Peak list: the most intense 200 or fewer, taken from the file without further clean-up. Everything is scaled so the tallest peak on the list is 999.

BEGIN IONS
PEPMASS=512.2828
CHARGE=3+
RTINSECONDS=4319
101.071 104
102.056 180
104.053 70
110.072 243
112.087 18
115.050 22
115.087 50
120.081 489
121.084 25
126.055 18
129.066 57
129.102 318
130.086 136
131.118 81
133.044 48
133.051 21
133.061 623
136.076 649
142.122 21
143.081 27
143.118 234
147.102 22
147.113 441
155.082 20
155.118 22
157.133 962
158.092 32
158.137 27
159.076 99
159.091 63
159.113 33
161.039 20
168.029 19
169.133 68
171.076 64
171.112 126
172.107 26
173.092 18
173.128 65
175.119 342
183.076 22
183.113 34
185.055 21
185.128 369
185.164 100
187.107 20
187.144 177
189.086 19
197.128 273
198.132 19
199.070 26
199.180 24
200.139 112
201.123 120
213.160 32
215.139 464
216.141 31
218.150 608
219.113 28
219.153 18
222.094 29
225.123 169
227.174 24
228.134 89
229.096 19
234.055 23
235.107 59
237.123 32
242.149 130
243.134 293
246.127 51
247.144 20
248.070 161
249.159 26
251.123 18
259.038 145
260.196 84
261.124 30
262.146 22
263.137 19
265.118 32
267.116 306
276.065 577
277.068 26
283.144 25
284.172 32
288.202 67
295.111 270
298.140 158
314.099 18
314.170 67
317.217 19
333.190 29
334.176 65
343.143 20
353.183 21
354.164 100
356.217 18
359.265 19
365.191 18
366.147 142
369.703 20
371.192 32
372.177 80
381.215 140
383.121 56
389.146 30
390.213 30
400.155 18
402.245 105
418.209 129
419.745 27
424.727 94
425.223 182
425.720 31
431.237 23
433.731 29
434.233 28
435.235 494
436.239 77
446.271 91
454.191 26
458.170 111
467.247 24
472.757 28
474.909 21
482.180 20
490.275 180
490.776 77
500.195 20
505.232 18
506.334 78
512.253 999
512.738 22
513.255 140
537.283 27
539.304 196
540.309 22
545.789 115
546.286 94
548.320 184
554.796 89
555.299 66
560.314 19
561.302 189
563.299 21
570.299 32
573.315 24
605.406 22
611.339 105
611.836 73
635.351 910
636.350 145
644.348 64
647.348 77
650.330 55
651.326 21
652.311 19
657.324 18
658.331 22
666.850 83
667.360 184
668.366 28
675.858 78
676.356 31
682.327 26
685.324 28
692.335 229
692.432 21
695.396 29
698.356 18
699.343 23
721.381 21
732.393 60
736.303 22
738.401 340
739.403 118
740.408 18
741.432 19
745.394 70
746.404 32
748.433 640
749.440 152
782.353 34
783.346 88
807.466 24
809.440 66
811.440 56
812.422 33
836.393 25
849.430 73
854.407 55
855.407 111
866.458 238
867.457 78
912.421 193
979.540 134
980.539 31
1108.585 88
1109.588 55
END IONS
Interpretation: ALEIELQAQHNLR
Conf.: 99%
Modifications: none
Precursor mass error: +0.2 ppm
Share of listed intensity explained: 26%
Bonds covered: 11 of 12
Specificity: one end was not made by the enzyme
Residues the ladder does not order: A1-L2
Peak identities:
175.119,y1 +R
288.202,y2 +L
402.245,y3 +N
539.304,y4 +H
667.360,y5 +Q
738.401,y6 +A
369.703,y6²⁺
866.458,y7 +Q
433.731,y7²⁺
979.540,y8 +L
490.275,y8²⁺
1108.585,y9 +E
554.796,y9²⁺
611.339,y10²⁺ +I
675.858,y11²⁺ +E
185.128,b2 +AL
314.170,b3 +E
158.092,y1-NH3
650.330,y5-NH3
849.430,y7-NH3
425.223,y7-NH3²⁺
545.789,y9-H2O²⁺
666.850,y11-H2O²⁺
157.133,a2
353.183,internal-ELQ-H2O
354.164,internal-EIE-H2O
356.217,internal-LEI
365.191,internal-HNL
371.192,internal-ELQ
372.177,internal-EIE
101.071,Imm-Q
102.056,Imm-E
110.072,Imm-H
112.087,Imm-R-NH3
158.137,a2 M+1
434.233,y7²⁺ M+1
490.776,y8²⁺ M+1
540.309,y4 M+1
546.286,y9-H2O²⁺ M+1
555.299,y9²⁺ M+1
611.836,y10²⁺ M+1
668.366,y5 M+1
676.356,y11²⁺ M+1
739.403,y6 M+1
740.408,y6 M+2
867.457,y7 M+1
980.539,y8 M+1
1109.588,y9 M+1

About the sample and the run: The sample analysed here came from Homo sapiens. Experimental condition: material: tumor tissue; clinical group: adamantinomatous craniopharyngioma. The proteins had been digested by trypsin. How were the spectra acquired? On Q Exactive Plus, using HCD.